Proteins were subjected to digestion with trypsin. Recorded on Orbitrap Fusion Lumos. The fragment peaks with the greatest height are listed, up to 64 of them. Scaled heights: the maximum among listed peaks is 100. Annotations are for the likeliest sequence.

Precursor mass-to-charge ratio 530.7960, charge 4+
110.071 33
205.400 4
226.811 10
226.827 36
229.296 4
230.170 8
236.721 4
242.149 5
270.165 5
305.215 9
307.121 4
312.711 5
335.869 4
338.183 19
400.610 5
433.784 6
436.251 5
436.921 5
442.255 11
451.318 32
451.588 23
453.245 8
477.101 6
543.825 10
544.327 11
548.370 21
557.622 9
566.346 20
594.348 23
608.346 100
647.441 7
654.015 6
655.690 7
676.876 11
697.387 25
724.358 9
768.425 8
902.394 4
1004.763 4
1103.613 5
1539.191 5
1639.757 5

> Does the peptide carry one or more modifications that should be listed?
Yes, report a TMTpro tag on the N-terminus, a TMTpro tag on K2 and a TMTpro tag on K10.

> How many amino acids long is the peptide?
Residue count: 10.

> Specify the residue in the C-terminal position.
K, that is, lysine.

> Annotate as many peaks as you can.
110.071,imm(H)
305.215,cleaved tag
433.784,b2^2
451.318,y1
451.588,b6^3
453.245,y5^2
543.825,b4^2
544.327,b4^2 iso1
566.346,y2
608.346,b5^2
676.876,b6^2
697.387,y3
768.425,y4

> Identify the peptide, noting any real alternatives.
[TMTpro]-EK[TMTpro]YGEHAMDK[TMTpro] (99%)

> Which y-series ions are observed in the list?
y1, y2, y3, y4 and y5.